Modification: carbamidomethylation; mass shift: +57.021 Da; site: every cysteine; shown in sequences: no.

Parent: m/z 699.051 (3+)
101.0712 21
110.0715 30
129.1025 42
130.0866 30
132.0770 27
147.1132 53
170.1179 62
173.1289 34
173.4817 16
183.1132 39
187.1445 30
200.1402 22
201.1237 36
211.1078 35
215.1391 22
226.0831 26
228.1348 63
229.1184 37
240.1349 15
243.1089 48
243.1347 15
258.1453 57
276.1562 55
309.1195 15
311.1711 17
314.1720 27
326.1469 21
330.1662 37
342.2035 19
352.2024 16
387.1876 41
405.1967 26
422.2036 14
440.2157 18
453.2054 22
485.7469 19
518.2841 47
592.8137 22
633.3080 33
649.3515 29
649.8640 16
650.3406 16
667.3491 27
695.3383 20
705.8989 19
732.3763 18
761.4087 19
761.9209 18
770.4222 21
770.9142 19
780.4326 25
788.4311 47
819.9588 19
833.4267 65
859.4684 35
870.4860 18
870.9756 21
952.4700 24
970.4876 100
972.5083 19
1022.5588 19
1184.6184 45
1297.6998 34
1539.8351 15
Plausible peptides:
* INQTVEILK(+86.04)HTVDIEEK - strong, 90%
PTMs: hydroxyisobutyrylation on K9; Calculated mass: 2094.1208 Da; Intensity explained: 72%; Bond coverage: 15 of 16; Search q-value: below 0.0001
What each peak is: y(8) at 970.4876, y(7) at 833.4267, b(2) at 228.1348, y(2)-H2O at 258.1453, y(2) at 276.1562, y(1) at 147.1132, int. NQ at 243.1089, y(4) at 518.2841, y(9) at 1184.6184, y(1)-H2O at 129.1025, y(3)-H2O at 387.1876, int. TV-H2O at 183.1132, int. VE at 229.1184, int. TVE at 330.1662, int. TV at 201.1237, b(2)-NH3 at 211.1078, y(10) at 1297.6998, int. TV-CO at 173.1289, y(5) at 633.3080, immonium H at 110.0715, y(1)-NH3 at 130.0866, y(10)++ at 649.3515, b(6)-H2O at 667.3491, y(3) at 405.1967, b(7)-H2O at 780.4326, y(8)-H2O at 952.4700, a(2) at 200.1402, y(9)++ at 592.8137, int. EI-CO at 215.1391, y(12)++ at 770.4222, immonium Q at 101.0712, y(8)++ at 485.7469, y(12)-H2O++ at 761.4087, int. VEI at 342.2035, y(11)++ at 705.8989, y(13)++ at 819.9588, y(14)++ at 870.4860, y(6) at 732.3763, b(4)-NH3 at 440.2157, int. EI at 243.1347, y(12) at 1539.8351

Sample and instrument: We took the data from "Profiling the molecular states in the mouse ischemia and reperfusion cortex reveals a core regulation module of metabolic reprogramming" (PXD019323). Species: Mus musculus. Enzymatic digestion was performed using trypsin. Setup: Q Exactive Plus, HCD.